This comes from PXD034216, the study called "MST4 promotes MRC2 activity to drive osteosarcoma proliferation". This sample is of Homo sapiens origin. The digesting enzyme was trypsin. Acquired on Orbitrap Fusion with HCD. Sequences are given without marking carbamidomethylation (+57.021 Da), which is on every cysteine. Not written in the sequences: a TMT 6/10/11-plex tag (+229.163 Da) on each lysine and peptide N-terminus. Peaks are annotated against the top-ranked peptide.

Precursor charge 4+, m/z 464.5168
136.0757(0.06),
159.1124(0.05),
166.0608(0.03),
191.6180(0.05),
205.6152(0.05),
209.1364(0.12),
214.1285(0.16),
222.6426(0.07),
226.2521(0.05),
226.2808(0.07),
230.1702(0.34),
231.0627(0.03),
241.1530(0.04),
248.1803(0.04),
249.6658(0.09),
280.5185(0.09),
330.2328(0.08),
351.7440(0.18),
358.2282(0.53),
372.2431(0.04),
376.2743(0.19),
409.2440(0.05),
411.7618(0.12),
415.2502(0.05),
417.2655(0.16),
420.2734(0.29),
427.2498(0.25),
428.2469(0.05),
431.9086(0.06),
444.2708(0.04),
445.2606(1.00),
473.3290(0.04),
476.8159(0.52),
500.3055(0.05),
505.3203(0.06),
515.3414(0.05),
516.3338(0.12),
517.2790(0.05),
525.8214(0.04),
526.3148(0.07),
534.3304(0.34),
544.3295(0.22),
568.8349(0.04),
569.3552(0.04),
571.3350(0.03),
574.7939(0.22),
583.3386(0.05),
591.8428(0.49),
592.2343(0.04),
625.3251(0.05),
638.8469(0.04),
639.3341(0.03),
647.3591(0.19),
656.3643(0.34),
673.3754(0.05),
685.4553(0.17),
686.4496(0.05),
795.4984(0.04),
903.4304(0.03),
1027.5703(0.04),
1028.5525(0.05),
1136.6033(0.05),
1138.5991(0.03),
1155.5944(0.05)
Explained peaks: 376.2743 y(1) +K | 351.7440 y(4)^2+ +GLR | 420.2734 y(5)^2+ +H | 280.5185 y(5)^3+ | 476.8159 y(6)^2+ +I | 534.3304 y(7)^2+ +D | 591.8428 y(8)^2+ +N(+0.98) | 656.3643 y(9)^2+ +E | 358.2282 b(1) +Q | 445.2606 b(2) +S | 544.3295 b(3) +V | 673.3754 b(4) +E | 903.4304 b(6) +N(+0.98)D | 685.4553 y(4)-NH3 | 411.7618 y(5)-NH3^2+ | 525.8214 y(7)-NH3^2+ | 647.3591 y(9)-H2O^2+ | 427.2498 b(2)-H2O | 526.3148 b(3)-H2O | 330.2328 a(1) | 417.2655 a(2) | 516.3338 a(3) | 231.0627 internal N(+0.98)D | 230.1702 cleaved tag
Matches:
  QSVEN(+0.98)DIHGLRK (prob. 99%)
Mods: deamidation on N5; Chemical formula: C74[13C]8H137N21[15N]2O25; Mass error: +0.9 ppm; Share of listed intensity explained: 72%; Source protein: Keratin, type I cytoskeletal 18 (KRT18, P05783); Position in protein: 176-187; Measured neutral mass: 1854.038 Da; Stretches of unproven order: G9-R11